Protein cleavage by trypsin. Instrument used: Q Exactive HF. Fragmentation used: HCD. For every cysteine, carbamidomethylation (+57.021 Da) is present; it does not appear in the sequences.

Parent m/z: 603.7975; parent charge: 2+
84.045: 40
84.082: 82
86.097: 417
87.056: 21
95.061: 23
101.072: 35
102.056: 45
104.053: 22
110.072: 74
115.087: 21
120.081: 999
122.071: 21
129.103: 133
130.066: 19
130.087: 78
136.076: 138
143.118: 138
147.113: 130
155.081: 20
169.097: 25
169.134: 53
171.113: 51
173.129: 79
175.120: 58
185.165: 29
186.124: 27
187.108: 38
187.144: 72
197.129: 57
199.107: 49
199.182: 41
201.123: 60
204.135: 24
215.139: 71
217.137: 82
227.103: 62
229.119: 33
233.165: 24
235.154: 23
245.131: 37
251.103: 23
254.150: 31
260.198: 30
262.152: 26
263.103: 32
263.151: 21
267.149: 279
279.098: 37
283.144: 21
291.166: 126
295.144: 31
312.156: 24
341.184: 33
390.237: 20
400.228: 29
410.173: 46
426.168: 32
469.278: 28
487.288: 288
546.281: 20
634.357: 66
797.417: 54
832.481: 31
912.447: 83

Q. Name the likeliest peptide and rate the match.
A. FFDYFPVGSK - 0.98

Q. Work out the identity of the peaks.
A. imm K-17 = 84.082, imm F = 120.081, y1-18 = 129.103, y1-17 = 130.087, imm Y = 136.076, y1 = 147.113, internal PV-28 = 169.134, internal PV = 197.129, internal FP = 245.131, internal DY-28 = 251.103, internal PVG = 254.150, internal FD = 263.103, a2 = 267.149, internal DY = 279.098, y3 = 291.166, b2 = 295.144, internal PVGS = 341.184, y4 = 390.237, b3 = 410.173, internal FDY = 426.168, y5-18 = 469.278, y5 = 487.288, y6 = 634.357, y7 = 797.417, y8 = 912.447

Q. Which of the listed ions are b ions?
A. b2 and b3.